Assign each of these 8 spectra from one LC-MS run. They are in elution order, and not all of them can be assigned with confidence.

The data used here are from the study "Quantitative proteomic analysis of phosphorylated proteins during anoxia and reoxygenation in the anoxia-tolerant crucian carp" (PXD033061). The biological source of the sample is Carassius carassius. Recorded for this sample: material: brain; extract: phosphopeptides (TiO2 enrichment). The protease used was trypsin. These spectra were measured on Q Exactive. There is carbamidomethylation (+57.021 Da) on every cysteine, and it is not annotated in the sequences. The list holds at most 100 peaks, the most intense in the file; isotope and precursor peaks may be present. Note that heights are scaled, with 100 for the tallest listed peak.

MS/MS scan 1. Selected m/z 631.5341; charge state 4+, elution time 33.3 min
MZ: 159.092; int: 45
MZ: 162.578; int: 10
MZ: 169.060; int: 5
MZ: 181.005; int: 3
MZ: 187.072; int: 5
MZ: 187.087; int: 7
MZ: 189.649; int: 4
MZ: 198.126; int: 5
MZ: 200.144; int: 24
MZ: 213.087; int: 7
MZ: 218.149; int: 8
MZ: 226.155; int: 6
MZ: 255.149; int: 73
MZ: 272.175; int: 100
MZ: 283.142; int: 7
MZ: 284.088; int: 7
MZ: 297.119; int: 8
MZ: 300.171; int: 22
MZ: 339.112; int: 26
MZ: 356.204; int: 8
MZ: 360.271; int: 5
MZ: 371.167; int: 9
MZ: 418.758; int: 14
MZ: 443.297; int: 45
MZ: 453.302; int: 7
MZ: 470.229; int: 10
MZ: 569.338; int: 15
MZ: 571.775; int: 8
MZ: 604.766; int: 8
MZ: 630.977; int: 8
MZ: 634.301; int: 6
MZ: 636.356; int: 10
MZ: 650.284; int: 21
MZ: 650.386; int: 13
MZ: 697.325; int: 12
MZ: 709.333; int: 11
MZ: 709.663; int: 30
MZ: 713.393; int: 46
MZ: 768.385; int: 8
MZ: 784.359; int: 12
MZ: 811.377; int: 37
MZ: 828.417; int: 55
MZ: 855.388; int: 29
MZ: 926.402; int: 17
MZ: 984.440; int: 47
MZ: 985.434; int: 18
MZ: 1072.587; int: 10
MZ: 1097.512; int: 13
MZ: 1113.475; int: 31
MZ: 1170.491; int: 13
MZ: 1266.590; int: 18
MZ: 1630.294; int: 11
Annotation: 272.175 [a2] | 828.417 [y9-H3PO4] | 713.393 [y8-H3PO4] | 159.092 [Imm-W] | 443.297 [y4] | 811.377 [y8] | 300.171 [b2] | 650.284 [y6-NH3] | 1266.590 [b12-NH3] | 926.402 [y9] | 569.338 [y6-H3PO4] | 371.167 [y11^3+] | 571.775 [y12-H3PO4^2+] | 356.204 [int AAGR] | 218.149 [y2] | 213.087 [int PD] | 226.155 [int PK] | 169.060 [int EG-H2O] | 187.072 [int EG]
Potential peptides: {"WLAAGRPDESAEEGQDGSGS[Phospho]PKAK": "85%", "other": "15%"}

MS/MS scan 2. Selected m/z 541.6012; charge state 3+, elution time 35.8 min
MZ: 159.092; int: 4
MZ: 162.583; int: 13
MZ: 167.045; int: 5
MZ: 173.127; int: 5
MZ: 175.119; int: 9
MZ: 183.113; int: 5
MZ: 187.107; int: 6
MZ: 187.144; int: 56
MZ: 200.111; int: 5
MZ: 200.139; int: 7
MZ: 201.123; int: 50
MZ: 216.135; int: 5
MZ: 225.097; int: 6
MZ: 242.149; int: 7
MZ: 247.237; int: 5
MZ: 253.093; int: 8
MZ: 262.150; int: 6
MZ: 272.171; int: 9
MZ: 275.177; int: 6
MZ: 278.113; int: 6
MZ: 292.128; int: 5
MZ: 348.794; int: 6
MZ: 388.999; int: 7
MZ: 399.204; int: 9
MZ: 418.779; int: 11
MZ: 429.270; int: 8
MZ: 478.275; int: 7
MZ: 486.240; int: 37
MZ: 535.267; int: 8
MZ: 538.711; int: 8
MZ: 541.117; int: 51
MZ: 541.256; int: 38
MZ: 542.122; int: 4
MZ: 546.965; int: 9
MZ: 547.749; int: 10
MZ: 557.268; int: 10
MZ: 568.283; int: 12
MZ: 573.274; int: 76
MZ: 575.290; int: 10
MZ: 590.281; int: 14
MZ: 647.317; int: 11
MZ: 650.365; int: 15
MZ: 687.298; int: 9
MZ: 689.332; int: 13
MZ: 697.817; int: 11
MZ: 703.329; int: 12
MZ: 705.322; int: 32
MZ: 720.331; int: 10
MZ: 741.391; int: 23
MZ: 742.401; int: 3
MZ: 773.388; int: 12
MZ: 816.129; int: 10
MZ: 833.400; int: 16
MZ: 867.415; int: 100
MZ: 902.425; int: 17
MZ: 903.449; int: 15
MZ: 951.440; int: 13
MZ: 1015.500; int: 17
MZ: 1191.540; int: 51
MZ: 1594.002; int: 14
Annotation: 573.274 [y5] | 201.123 [a2] | 486.240 [y4] | 1015.500 [y9] | 902.425 [y8] | 689.332 [y12-NH3^2+] | 773.388 [y7] | 568.283 [y10-NH3^2+] | 175.119 [y1] | 399.204 [y3] | 262.150 [y2] | 200.111 [y3^2+]
Potential peptides: {"DLQNHLESLSSHSR": "99%"}
Source protein: C-Jun-amino-terminal kinase-interacting protein 4 (LOC113052159, A0A6P6KJ57)

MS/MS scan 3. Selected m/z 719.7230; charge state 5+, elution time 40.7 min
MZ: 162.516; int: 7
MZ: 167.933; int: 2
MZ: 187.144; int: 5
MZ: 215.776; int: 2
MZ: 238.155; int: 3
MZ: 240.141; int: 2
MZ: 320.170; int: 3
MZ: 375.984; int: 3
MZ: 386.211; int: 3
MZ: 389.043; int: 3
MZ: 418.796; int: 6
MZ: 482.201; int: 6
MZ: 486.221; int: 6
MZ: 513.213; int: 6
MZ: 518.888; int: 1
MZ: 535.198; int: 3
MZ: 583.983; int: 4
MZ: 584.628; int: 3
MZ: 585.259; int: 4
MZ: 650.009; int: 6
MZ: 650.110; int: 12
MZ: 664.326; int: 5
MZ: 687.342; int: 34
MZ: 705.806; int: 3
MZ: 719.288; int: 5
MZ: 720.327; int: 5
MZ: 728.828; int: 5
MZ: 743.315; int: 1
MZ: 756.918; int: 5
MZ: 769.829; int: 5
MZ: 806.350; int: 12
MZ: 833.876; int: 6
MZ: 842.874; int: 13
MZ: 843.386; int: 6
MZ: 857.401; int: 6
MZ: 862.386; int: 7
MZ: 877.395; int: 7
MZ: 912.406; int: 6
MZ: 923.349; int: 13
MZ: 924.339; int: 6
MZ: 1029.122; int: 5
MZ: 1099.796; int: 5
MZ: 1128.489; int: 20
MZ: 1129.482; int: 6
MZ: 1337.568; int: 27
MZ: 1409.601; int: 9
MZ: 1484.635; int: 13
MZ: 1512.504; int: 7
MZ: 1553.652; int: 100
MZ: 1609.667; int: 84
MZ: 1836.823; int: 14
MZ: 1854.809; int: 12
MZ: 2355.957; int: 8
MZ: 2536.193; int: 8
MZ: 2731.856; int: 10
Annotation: 1553.652 [b13-H2O] | 1609.667 [y15] | 687.342 [y6] | 1337.568 [b11] | 1128.489 [y10] | 1484.635 [b12] | 842.874 [b14^2+] | 1854.809 [b16-H2O] | 1409.601 [y13] | 877.395 [b15-H2O^2+] | 912.406 [y17^2+] | 833.876 [b14-H2O^2+] | 857.401 [b7] | 769.829 [y14^2+] | 320.170 [b2]
Potential peptides: {"YRPSSEHHNDNFSLSTIAEGSHPNDDPNSQNK": "90%"}
Source protein: Chondroitin sulfate proteoglycan 5-like isoform X7 (LOC113115884, A0A6P6R240)

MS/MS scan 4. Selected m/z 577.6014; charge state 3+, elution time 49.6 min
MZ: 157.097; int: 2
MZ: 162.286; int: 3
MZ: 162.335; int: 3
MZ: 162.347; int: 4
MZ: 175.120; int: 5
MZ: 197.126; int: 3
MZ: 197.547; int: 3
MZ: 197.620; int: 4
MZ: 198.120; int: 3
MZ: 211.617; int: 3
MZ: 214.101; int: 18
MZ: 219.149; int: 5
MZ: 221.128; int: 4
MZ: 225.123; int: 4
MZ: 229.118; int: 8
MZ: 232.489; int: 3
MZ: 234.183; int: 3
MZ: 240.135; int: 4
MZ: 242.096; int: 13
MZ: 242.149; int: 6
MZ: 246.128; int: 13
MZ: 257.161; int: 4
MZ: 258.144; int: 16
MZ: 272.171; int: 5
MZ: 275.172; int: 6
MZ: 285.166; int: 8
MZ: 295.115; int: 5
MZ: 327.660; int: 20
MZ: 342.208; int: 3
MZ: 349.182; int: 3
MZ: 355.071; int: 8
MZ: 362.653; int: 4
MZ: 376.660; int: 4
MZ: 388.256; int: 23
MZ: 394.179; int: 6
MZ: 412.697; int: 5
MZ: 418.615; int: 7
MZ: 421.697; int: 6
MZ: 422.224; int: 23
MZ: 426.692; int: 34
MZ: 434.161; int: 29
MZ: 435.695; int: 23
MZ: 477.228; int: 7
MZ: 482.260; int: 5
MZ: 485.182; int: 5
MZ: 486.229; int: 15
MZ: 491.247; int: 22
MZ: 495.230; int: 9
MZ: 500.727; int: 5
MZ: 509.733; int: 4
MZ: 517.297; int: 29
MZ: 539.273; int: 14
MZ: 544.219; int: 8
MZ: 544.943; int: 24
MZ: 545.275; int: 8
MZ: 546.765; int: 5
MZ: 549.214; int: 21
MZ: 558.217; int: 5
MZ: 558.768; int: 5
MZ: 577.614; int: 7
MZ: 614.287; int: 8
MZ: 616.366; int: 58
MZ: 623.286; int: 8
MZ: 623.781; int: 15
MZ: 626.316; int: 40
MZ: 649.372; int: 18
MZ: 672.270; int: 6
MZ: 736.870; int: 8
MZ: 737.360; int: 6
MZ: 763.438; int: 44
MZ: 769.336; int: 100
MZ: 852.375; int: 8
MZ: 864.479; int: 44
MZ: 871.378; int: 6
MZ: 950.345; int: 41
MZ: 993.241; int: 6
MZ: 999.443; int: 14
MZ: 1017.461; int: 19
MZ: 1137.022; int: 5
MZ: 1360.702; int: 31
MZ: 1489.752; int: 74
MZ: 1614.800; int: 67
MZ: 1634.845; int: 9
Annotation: 769.336 [b6-H3PO4] | 616.366 [y5] | 763.438 [y6] | 864.479 [y7] | 950.345 [b7-H2O] | 434.161 [b6^2+] | 517.297 [y4] | 544.943 [precursor-H3PO4^3+] | 388.256 [y3] | 422.224 [b3] | 435.695 [b7-H3PO4^2+] | 491.247 [b4-H3PO4] | 549.214 [b8-H2O^2+] | 327.660 [b5-H3PO4^2+] | 1017.461 [b8-H3PO4] | 258.144 [y2-NH3] | 246.128 [b4-H3PO4^2+] | 545.275 [precursor-H3PO4^3+ isotope] | 285.166 [b2] | 623.286 [b10-H3PO4^2+] | 229.118 [int VE] | 275.172 [y2] | 242.149 [int LQ] | 672.270 [b10^2+] | 558.768 [b9-H3PO4^2+] | 295.115 [b4^2+] | 558.217 [b8^2+] | 257.161 [y2-H2O] | 211.617 [b3^2+]
Potential peptides: {"RQHS[Phospho]YDTFVELQK": "99%"}

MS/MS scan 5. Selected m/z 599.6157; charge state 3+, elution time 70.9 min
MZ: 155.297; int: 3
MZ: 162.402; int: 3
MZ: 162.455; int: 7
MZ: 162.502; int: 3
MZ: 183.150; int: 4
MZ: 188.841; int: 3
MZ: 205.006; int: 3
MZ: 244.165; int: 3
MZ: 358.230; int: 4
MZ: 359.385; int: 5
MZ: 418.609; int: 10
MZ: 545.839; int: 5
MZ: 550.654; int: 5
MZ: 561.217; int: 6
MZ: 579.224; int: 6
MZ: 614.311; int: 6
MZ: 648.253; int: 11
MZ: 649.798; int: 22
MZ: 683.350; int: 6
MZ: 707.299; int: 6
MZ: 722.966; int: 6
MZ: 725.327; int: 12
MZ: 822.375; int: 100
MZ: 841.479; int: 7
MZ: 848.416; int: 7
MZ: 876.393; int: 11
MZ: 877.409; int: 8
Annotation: 822.375 [y7] | 725.327 [y6] | 876.393 [b8] | 648.253 [b6-H2O] | 561.217 [b5-H2O] | 579.224 [b5] | 244.165 [y2]
Potential peptides: {"ARS[Phospho]PSSPIVPSCFSPK": "80%", "other": "20%"}

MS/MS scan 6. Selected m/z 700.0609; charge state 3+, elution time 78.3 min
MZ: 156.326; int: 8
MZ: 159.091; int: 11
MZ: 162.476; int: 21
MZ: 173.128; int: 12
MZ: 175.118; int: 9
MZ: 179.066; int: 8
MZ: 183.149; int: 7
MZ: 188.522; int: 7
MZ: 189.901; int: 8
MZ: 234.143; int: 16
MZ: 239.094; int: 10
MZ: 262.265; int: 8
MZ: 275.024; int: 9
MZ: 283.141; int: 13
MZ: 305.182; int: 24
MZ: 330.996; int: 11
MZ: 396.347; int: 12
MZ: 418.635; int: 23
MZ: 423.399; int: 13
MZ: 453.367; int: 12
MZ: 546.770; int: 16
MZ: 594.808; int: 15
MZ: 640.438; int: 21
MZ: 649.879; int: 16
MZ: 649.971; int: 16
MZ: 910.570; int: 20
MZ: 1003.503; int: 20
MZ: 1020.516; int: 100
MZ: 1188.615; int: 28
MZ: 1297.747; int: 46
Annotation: 1020.516 [y9] | 1188.615 [y11] | 305.182 [y3] | 640.438 [b6] | 910.570 [b9] | 1003.503 [y9-NH3] | 234.143 [y2] | 594.808 [y11^2+] | 283.141 [int NPA] | 173.128 [a2]
Potential peptides: {"TVKVLVVGNPANTNCLIASK": "90%"}

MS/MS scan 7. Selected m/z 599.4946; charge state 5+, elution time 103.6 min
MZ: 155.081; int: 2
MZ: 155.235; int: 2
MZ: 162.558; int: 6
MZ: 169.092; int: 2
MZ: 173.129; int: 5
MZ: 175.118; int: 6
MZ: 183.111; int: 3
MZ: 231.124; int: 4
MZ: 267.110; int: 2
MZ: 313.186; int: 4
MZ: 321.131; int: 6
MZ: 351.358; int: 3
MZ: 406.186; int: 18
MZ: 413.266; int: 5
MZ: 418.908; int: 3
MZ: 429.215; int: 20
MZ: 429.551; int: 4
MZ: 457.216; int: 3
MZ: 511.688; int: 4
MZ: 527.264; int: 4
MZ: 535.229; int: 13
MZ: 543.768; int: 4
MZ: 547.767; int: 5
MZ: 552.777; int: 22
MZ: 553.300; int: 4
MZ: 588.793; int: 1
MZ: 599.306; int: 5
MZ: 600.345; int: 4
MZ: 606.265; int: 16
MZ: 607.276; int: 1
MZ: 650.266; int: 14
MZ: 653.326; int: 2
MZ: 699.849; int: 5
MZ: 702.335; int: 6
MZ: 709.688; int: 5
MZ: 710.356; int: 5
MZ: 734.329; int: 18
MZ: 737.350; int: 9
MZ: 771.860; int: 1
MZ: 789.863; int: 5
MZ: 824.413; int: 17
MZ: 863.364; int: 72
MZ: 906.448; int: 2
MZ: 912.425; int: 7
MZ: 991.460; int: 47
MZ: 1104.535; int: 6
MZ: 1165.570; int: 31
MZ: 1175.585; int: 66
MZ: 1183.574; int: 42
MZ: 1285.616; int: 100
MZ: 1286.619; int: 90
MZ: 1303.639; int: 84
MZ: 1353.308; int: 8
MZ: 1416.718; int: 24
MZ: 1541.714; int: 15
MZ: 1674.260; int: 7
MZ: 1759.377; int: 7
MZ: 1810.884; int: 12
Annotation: 1285.616 [y11-H2O] | 1286.619 [y11-H2O isotope] | 1303.639 [y11] | 863.364 [y7] | 1175.585 [y10] | 991.460 [y8] | 1183.574 [b11] | 1165.570 [b11-H2O] | 1416.718 [y12] | 552.777 [y9^2+] | 406.186 [y3] | 734.329 [y6] | 824.413 [y15^2+] | 606.265 [y5] | 535.229 [y4] | 1810.884 [y16] | 912.425 [b8] | 175.118 [y1] | 1104.535 [y9] | 702.335 [b13^2+] | 710.356 [b6] | 547.767 [b10-H2O^2+] | 313.186 [int IQA] | 543.768 [y9-H2O^2+] | 267.110 [int HE]
Potential peptides: {"KHEALMSDLSAYGSSIQALKEQAEACR": "99%"}

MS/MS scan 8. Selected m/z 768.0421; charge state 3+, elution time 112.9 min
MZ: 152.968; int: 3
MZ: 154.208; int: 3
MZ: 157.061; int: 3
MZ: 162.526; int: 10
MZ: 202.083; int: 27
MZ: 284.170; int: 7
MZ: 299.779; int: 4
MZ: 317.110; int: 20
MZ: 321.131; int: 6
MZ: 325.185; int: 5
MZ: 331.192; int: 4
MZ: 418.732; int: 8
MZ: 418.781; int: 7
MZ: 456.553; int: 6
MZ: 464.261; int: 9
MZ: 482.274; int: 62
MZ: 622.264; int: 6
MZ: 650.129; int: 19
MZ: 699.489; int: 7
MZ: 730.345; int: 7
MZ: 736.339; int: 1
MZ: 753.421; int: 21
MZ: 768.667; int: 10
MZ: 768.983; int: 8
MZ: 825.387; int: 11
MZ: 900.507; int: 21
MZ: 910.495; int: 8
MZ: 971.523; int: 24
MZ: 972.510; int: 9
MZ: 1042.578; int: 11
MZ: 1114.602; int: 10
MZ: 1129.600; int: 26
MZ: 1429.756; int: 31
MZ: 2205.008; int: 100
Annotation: 482.274 [y4] | 202.083 [b2] | 1129.600 [y11] | 971.523 [y9] | 753.421 [y7] | 900.507 [y8] | 317.110 [b3] | 1042.578 [y10] | 464.261 [y4-H2O] | 284.170 [y2]
Potential peptides: {"NSDVNMNVGELSAAFTAVPTHK": "90%"}
Source protein: S-adenosylhomocysteine hydrolase-like protein 1 isoform X1 (LOC113093902, A0A6P6P2M3)